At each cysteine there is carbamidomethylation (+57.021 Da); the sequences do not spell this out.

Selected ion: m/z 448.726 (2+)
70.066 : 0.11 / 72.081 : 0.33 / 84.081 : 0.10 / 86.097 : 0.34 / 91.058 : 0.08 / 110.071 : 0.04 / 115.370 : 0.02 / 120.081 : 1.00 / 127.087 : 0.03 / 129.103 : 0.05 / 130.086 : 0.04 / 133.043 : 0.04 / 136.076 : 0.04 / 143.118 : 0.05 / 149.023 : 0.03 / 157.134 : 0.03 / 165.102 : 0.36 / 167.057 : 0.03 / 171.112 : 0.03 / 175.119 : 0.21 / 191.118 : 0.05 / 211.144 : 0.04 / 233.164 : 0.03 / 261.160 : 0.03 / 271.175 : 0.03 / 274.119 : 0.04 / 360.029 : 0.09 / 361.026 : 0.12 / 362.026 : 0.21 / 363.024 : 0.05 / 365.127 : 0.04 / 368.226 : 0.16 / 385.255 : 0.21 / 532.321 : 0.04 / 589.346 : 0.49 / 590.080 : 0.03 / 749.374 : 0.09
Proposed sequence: FCGFPLR [99%]
Modified residues: only the fixed ones; Calculated mass: 895.4374 Da; Intensity explained: 60%; Bond coverage: 5 of 6; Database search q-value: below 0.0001; Protein match: SAM domain-containing protein (DPMN_159617, A0A9D4IQV0); Protein's organism: Dreissena polymorpha; Neutral mass: 895.437 Da; Order taken from the database: P5-L6
Peak identities: 175.12 [y1], 385.26 [y3], 532.32 [y4], 589.35 [y5], 749.37 [y6], 365.13 [b3], 271.18 [y2-NH3], 368.23 [y3-NH3], 211.14 [internal PL], 70.07 [imm(P)], 86.10 [imm(L/I)], 120.08 [imm(F)], 133.04 [imm(C(cam))]

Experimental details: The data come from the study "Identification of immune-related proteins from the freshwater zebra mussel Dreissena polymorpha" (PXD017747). The sample under study is from Dreissena polymorpha. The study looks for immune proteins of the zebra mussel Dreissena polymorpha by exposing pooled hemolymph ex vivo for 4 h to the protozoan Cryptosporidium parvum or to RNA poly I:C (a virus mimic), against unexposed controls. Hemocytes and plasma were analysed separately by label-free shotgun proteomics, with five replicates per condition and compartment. The digesting enzyme was trypsin. The instrument used was Q Exactive HF.